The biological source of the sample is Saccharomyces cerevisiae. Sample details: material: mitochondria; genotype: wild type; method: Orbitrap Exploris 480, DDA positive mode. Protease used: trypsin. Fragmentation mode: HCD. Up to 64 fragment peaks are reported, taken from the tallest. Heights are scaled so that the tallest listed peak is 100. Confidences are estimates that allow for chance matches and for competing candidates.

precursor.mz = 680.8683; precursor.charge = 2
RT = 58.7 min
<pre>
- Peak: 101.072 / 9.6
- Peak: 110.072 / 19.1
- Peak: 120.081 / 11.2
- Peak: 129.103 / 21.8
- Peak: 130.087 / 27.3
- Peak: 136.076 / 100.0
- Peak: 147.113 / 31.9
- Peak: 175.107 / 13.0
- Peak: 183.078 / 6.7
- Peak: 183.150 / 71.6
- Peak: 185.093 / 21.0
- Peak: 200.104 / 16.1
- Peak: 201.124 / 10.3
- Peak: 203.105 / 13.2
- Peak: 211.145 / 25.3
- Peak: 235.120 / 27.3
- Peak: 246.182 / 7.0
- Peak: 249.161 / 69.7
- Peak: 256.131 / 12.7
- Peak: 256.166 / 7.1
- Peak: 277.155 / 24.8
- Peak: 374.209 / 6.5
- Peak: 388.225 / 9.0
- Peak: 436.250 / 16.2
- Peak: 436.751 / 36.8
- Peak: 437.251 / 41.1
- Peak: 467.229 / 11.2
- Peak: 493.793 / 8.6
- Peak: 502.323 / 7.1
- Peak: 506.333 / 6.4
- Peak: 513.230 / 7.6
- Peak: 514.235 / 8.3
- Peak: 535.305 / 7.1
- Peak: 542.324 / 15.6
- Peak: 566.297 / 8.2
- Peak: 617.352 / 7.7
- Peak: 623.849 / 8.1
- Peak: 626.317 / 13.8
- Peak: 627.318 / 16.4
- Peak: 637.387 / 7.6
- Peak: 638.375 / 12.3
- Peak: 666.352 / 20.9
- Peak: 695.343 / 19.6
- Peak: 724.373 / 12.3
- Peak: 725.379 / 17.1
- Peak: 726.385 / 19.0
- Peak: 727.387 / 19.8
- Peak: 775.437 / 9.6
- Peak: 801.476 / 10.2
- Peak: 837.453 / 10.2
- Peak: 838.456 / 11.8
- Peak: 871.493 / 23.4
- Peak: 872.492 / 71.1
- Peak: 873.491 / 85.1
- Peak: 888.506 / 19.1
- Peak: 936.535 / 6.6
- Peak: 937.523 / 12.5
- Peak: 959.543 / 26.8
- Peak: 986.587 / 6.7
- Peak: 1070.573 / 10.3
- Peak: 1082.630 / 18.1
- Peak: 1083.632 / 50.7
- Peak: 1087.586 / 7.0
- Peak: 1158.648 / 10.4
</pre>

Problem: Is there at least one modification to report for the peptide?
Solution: Modifications to report: none.

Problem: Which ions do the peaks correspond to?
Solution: 147.113 (y1 +K), 502.323 (y4 +ELL), 617.352 (y5 +D), 801.476 (y7 +AL), 888.506 (y8 +S), 959.543 (y9 +A), 1087.586 (y10 +Q), 1158.648 (y11 +A), 203.105 (b2 +TT), 129.103 (y1-H2O), 130.087 (y1-NH3), 871.493 (y8-NH3), 436.250 (y8-NH3 2+), 1070.573 (y10-NH3), 535.305 (y10-H2O 2+), 185.093 (b2-H2O), 256.131 (b3-H2O), 726.385 (b8-H2O), 175.107 (a2), 101.072 (imm Q)

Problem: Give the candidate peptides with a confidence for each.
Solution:
- TTAQASALDELLK, 0.90

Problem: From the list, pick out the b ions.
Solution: b2.